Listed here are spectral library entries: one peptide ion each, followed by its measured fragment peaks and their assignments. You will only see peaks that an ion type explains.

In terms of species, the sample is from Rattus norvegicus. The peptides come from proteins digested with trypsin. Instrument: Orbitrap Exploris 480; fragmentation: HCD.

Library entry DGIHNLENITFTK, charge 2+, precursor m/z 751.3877
Peak: 110.071, Intensity: 57 [imm. H]
Peak: 120.081, Intensity: 20 [imm. F]
Peak: 129.102, Intensity: 16 [y1-H2O]
Peak: 130.086, Intensity: 8 [y1-NH3]
Peak: 147.113, Intensity: 26 [y1]
Peak: 215.138, Intensity: 2 [int IT]
Peak: 230.150, Intensity: 6 [y2-H2O]
Peak: 248.160, Intensity: 40 [y2]
Peak: 249.125, Intensity: 4 [int TF]
Peak: 251.152, Intensity: 3 [int IH]
Peak: 252.108, Intensity: 9 [int HN]
Peak: 258.144, Intensity: 3 [a3]
Peak: 308.171, Intensity: 4 [int GIH]
Peak: 365.192, Intensity: 2 [int IHN]
Peak: 395.231, Intensity: 23 [y3]
Peak: 405.188, Intensity: 3 [b4-H2O]
Peak: 423.198, Intensity: 29 [b4]
Peak: 447.205, Intensity: 3 [b8^2]
Peak: 496.276, Intensity: 24 [y4]
Peak: 509.246, Intensity: 3 [a5]
Peak: 520.219, Intensity: 4 [b5-NH3]
Peak: 537.242, Intensity: 19 [b5]
Peak: 545.268, Intensity: 13 [b10-H2O^2]
Peak: 554.276, Intensity: 7 [b10^2]
Peak: 599.814, Intensity: 4 [y10-H2O^2]
Peak: 600.306, Intensity: 9 [y10-NH3^2]
Peak: 608.820, Intensity: 100 [y10^2]
Peak: 622.328, Intensity: 3 [a6]
Peak: 633.301, Intensity: 2 [b6-NH3]
Peak: 650.324, Intensity: 13 [b6]
Peak: 665.364, Intensity: 5 [y11^2]
Peak: 684.873, Intensity: 3 [y12-H2O^2]
Peak: 685.365, Intensity: 8 [y12-NH3^2]
Peak: 693.873, Intensity: 39 [y12^2]
Peak: 742.381, Intensity: 21 [prec-H2O^2]
Peak: 742.877, Intensity: 40 [prec-NH3^2]
Peak: 779.367, Intensity: 13 [b7]
Peak: 852.443, Intensity: 21 [y7]
Peak: 876.380, Intensity: 2 [b8-NH3]
Peak: 893.409, Intensity: 19 [b8]
Peak: 965.530, Intensity: 26 [y8]
Peak: 1006.493, Intensity: 20 [b9]
Peak: 1061.567, Intensity: 3 [y9-H2O]
Peak: 1062.550, Intensity: 5 [y9-NH3]
Peak: 1079.573, Intensity: 60 [y9]
Peak: 1089.535, Intensity: 18 [b10-H2O]
Peak: 1107.545, Intensity: 12 [b10]
Peak: 1216.630, Intensity: 20 [y10]
Peak: 1236.599, Intensity: 8 [b11-H2O]
Peak: 1254.617, Intensity: 7 [b11]
Peak: 1337.644, Intensity: 3 [b12-H2O]
Posterior probability: 99%